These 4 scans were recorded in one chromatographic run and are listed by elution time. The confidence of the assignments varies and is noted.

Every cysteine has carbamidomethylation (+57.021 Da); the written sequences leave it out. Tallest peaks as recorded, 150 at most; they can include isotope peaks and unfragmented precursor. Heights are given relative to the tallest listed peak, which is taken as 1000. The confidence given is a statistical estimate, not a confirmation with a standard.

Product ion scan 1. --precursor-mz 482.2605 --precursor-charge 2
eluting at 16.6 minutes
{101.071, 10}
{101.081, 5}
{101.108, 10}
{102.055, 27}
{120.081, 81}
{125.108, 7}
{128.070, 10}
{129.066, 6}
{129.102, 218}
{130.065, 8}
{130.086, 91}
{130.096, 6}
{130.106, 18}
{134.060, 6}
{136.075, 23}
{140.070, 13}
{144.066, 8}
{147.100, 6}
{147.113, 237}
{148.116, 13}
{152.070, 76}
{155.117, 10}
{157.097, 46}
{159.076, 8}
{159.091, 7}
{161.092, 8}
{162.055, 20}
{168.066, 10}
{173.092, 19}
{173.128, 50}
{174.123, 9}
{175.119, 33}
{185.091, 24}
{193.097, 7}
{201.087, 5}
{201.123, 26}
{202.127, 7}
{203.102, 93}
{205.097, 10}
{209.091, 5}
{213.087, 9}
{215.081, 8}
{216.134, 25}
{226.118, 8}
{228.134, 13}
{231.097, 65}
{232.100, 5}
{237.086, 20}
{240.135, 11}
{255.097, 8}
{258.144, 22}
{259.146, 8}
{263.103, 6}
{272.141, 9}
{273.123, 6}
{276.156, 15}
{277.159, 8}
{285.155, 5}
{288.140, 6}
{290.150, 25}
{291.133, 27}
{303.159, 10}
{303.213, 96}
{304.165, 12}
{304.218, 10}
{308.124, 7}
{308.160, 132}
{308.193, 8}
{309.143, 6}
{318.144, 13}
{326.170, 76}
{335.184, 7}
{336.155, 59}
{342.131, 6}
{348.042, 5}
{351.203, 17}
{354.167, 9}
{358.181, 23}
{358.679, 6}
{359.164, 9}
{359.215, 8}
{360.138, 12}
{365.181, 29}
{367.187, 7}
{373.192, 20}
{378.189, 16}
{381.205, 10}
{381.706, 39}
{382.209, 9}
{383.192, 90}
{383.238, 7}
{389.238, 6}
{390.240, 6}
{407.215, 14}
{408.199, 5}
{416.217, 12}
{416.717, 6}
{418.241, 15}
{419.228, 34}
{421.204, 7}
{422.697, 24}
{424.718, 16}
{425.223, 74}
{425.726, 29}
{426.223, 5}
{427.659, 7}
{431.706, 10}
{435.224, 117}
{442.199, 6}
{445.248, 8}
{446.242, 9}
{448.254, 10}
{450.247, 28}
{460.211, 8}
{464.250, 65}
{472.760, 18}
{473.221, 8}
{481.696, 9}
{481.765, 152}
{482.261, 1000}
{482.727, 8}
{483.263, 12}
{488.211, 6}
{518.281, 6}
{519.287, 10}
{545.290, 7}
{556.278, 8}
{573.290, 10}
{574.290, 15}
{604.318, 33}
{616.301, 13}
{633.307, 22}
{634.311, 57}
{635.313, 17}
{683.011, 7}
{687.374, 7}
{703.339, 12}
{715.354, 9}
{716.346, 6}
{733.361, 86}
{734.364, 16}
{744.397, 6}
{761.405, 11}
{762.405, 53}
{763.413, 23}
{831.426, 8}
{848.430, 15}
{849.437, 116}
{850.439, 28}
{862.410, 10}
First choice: unidentified
Seems to contain ions of: LSKDEIEK, charge 2, m/z 481.26; its peaks: y1 147.113, b2 201.123, y2 276.156, y3 389.238, y4 518.281, b5 573.290, y5 633.307, y6 761.405

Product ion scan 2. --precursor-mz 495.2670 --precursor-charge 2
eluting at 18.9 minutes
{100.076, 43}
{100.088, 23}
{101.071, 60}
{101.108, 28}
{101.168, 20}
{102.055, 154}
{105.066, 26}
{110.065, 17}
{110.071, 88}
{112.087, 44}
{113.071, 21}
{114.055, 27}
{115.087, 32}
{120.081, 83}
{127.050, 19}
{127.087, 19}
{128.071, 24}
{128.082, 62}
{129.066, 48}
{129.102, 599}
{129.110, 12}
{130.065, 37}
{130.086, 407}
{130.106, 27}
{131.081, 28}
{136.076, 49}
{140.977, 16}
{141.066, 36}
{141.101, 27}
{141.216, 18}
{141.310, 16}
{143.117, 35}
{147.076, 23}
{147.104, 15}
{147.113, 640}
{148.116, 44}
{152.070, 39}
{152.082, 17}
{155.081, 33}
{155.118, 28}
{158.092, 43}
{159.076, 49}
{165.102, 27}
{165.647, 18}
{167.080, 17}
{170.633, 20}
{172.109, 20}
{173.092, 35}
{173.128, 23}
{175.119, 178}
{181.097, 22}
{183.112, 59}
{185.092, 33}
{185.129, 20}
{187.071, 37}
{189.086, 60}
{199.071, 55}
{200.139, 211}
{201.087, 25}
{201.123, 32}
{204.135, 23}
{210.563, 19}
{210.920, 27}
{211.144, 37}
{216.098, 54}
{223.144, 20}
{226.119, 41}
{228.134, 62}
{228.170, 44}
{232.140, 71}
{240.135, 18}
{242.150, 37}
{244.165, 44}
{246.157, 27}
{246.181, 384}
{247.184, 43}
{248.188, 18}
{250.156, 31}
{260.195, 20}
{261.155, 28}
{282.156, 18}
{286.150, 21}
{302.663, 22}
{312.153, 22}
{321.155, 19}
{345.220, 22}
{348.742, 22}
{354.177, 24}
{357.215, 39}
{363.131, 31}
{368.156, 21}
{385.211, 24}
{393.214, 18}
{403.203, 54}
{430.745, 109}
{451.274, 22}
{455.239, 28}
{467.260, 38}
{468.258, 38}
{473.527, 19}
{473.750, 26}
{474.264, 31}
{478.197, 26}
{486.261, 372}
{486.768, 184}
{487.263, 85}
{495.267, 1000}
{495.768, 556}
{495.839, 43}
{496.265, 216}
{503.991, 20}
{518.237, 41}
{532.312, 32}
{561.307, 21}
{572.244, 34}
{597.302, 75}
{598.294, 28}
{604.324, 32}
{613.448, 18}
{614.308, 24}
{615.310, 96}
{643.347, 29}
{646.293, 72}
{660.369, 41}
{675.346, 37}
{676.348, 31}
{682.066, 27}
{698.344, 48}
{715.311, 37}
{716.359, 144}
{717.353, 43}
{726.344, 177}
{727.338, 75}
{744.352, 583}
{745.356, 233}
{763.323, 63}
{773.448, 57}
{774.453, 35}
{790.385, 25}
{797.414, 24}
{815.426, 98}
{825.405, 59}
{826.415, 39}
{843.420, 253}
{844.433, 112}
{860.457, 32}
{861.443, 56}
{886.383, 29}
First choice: ESLREEVK, 98%
Chemical formula: C41H72N12O16; Order not shown by the fragments: R4-E5
Assignments:
- 495.267: p^2
- 147.113: y1
- 129.102: y1-18
- 744.352: b6
- 495.768: p^2 isotope
- 130.086: y1-17
- 246.181: y2
- 843.420: b7
- 745.356: b6 isotope
- 496.265: p^2 2nd isotope
- 726.344: b6-18
- 102.055: a1
- 716.359: a6
- 430.745: y7^2
- 815.426: a7
- 615.310: b5
- 597.302: b5-18
- 189.086: a2
- 183.112: int. SL-18
- 825.405: b7-18
- 773.448: y6
- 199.071: b2-18
- 148.116: y1 isotope
- 112.087: immonium R-17
- 228.170: y2-18
- 247.184: y2 isotope
- 660.369: y5
- 826.415: b7-18 isotope
- 357.215: y3-18
- 774.453: y6 isotope
- 201.123: int. SL
- 101.108: immonium K
- 173.128: int. SL-28
- 312.153: b3-18
- 286.150: int. RE

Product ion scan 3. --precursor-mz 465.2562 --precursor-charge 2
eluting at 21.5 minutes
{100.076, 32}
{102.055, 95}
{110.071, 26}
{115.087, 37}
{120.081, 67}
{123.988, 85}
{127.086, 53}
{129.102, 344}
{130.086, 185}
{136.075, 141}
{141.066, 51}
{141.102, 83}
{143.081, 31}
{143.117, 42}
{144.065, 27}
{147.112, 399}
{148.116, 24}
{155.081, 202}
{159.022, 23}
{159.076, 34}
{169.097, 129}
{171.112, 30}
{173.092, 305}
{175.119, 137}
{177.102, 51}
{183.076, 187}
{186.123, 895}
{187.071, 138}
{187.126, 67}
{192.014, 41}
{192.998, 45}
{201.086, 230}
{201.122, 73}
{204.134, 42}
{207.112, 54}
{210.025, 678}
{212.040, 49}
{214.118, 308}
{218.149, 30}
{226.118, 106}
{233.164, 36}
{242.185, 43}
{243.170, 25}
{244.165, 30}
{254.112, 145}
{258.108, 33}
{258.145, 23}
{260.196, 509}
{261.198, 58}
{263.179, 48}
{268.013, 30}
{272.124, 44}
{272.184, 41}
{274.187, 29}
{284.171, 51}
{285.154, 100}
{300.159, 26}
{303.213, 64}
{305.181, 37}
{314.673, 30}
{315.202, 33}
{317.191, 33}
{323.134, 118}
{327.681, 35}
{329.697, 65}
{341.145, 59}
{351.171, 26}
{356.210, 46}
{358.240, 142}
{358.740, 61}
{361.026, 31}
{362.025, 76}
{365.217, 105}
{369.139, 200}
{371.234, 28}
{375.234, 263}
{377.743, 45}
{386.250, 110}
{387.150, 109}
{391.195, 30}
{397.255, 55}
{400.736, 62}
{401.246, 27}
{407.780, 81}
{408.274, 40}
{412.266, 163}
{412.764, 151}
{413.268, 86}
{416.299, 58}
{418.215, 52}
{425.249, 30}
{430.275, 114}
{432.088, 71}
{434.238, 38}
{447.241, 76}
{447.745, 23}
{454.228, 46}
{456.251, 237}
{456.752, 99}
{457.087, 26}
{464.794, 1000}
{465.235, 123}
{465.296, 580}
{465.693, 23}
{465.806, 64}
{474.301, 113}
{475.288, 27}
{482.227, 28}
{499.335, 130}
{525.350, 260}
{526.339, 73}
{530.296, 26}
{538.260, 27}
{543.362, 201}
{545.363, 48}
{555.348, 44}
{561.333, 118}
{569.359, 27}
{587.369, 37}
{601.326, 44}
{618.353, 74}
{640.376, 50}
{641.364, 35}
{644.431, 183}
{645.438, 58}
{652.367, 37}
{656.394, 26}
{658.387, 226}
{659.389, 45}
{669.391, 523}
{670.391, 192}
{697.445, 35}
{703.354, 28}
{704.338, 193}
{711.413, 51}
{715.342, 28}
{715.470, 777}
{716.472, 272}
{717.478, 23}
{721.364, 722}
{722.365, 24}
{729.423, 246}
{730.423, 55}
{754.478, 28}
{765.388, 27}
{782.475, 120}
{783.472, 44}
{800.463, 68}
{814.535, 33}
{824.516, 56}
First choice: AEGELLAAR, 75%; other, 25%
Assignments:
- 173.092: a2
- 729.423: y7
- 456.251: p-18^2
- 201.086: b2
- 543.362: y5
- 369.139: b4-18
- 183.076: b2-18
- 412.266: y4-18
- 175.119: y1
- 430.275: y4
- 387.150: b4
- 365.217: y7^2
- 456.752: p-18^2 isotope
- 102.055: immonium E
- 413.268: y4-18 isotope
- 526.339: y5-17
- 730.423: y7 isotope
- 711.413: y7-18
- 356.210: y7-18^2
- 272.184: y5^2
- 317.191: y3
- 258.108: b3
- 482.227: b5-18

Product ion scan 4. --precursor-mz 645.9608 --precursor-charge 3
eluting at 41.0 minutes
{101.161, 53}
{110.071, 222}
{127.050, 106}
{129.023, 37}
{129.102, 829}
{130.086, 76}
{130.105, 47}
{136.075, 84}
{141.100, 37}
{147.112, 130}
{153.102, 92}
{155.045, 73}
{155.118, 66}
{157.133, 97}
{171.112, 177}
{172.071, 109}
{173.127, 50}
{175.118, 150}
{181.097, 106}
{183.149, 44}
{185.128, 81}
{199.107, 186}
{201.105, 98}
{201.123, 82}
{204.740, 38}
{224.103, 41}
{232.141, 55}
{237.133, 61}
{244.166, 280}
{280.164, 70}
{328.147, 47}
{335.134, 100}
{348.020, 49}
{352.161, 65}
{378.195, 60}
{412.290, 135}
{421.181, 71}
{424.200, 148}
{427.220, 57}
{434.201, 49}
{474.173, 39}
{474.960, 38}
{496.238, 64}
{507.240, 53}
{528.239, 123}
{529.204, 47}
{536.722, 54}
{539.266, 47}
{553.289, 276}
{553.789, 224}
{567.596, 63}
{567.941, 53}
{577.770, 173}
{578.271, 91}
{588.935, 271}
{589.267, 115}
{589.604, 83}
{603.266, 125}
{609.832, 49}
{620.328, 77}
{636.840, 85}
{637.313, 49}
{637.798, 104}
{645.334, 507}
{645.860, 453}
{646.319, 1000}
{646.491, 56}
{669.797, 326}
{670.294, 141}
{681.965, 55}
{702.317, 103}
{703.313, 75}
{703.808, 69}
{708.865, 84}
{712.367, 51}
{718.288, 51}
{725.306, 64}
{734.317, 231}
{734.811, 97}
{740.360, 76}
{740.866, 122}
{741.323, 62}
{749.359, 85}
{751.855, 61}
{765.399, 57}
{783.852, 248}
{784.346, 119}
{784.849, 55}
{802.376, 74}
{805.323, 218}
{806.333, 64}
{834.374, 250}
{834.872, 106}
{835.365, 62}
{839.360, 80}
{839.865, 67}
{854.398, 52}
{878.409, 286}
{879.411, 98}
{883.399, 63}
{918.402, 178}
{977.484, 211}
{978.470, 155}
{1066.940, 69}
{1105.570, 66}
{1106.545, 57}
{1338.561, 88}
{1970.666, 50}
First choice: unidentified
Seems to contain ions of: ALKVEELEGSSK, charge 2, m/z 645.35; its peaks: y1 147.112, b2 185.128, b4 412.290, y5 507.240, y6 620.328, y8 878.409, y9 977.484, y10 1105.570

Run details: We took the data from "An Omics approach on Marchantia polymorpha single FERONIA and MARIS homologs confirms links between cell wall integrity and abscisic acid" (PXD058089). Sample organism: Marchantia polymorpha. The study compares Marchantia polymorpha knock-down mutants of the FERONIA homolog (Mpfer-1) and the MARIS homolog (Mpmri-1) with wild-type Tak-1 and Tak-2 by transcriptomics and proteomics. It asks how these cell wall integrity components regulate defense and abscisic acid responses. Conditions of this sample: run type: fraction series; material: thallus with rhizoids; pooled conditions: Tak-1, Tak-2, Mpfer-1, Mpmri-1; extract: strong cation exchange fractionation; fraction: SCX fraction 7. Proteolytic enzyme: trypsin. Peptides were fragmented with HCD and the spectra were recorded on Q Exactive Plus.